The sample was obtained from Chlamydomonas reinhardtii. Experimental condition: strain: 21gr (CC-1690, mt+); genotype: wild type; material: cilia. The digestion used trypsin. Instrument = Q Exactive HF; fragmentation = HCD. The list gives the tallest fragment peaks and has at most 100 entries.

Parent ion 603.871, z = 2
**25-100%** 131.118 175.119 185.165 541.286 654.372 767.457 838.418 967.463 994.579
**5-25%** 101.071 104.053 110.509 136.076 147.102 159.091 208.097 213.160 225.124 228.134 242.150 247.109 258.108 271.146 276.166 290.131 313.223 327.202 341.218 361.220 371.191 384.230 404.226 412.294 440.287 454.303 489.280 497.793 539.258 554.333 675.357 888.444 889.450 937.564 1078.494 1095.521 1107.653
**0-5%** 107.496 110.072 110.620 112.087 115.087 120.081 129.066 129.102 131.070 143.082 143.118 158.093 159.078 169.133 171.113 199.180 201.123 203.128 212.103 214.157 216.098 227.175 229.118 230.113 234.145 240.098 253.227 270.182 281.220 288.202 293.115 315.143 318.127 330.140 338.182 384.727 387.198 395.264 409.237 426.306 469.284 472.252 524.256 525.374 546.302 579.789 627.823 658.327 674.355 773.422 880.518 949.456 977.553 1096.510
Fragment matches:
y1 175.119
y2 276.166
y3 404.226
y4 541.286
y5 654.372
y6 767.457
y6++ 384.230
y8 937.564
y8++ 469.284
y9 994.579
y9++ 497.793
y10 1107.653
y10++ 554.333
b2 213.160
b3 270.182
b4 327.202
b5 440.287
y1-NH3 158.093
y3-NH3 387.198
y4-NH3 524.256
y9-NH3 977.553
y9-NH3++ 489.280
a2 185.165
a5 412.294
internal IG-CO 143.118
internal IG 171.113
internal LL-CO 199.180
internal QT-H2O 212.103
internal LL 227.175
internal IGG 228.134
internal QT 230.113
internal IGGL 341.218
imm(Q) 101.071
imm(H) 110.072
imm(R-NH3) 112.087
Putative peptide: VIGGLLLHQTR
P(correct): 99%
PTMs: none | Calculated monoisotopic mass: 1205.7244 Da | Share of listed intensity explained: 54% | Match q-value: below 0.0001
Probably co-isolated: IQEYWQSVR [z=2] - b2 242.150, y3 361.220, b3 371.191, y5 675.357, y6 838.418, y7 967.463, y8 1095.521